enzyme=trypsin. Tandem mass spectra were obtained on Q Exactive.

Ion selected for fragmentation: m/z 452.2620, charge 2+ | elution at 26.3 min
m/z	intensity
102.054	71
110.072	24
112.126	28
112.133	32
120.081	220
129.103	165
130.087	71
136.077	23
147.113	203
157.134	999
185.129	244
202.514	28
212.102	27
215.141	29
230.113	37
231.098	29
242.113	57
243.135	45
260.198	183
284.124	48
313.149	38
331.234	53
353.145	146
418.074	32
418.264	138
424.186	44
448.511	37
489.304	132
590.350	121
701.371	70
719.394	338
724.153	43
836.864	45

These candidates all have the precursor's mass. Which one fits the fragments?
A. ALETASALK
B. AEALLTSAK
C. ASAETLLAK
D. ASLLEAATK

A
Matched b and y ions by option: 8 for A, 1 for B, 3 for C and 1 for D.

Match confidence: high
Peak labels: 147.11 y1, 260.20 y2, 331.23 y3, 418.26 y4, 489.30 y5, 590.35 y6, 719.39 y7, 185.13 b2, 129.10 y1-H2O, 130.09 y1-NH3, 157.13 a2, 212.10 internal ASA-H2O, 215.14 internal LE-CO, 230.11 internal ASA, 231.10 internal ET, 243.14 internal LE, 102.05 imm(E)